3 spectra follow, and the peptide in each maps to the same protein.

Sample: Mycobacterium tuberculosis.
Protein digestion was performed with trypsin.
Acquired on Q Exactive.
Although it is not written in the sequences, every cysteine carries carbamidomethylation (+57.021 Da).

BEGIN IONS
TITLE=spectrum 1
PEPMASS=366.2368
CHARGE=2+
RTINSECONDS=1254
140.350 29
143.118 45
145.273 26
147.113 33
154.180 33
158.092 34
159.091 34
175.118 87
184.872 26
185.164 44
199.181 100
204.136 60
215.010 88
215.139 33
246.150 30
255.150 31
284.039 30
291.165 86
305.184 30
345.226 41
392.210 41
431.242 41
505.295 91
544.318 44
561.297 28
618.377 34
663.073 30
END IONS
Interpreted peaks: 147.11 y1 | 199.18 a2 | 204.14 y2 | 291.17 y3 | 392.21 y4 | 505.30 y5 | 618.38 y6
Proposed peptide: ILLTSGK
Estimated confidence: secure

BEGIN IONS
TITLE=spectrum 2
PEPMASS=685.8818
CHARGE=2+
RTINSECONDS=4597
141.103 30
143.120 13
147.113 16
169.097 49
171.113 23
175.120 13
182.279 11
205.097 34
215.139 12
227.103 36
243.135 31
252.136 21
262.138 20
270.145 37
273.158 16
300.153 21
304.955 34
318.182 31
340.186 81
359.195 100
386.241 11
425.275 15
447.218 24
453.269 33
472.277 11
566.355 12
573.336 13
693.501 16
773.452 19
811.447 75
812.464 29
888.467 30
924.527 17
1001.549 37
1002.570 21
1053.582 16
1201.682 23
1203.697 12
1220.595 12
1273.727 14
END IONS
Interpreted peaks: 147.11 y1 | 205.10 b2 | 262.14 y2 | 300.15 int GLE | 318.18 b3 | 340.19 int ELP | 359.20 y3 | 447.22 b4 | 453.27 int LELP | 472.28 y4 | 811.45 y7 | 924.53 y8 | 1053.58 y9
Proposed peptide: FGLELPELLPDK
Estimated confidence: secure

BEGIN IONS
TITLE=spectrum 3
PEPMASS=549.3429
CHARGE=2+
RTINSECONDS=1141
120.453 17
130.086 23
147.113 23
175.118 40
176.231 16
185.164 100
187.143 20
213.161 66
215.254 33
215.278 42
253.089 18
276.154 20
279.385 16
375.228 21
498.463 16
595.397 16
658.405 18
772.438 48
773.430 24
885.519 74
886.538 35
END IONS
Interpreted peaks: 175.12 y1 | 185.16 a2 | 213.16 b2 | 658.41 y5 | 772.44 y6 | 885.52 y7
Proposed peptide: IVINNQLKR
Estimated confidence: secure

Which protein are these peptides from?
Multifunctional 2-oxoglutarate metabolism enzyme (kgd, P9WIS5).

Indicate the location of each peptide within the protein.
IVINNQLKR (143-151), ILLTSGK (1116-1122), FGLELPELLPDK (1184-1195).

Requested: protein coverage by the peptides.
Covered residues: 28/1231 (2%).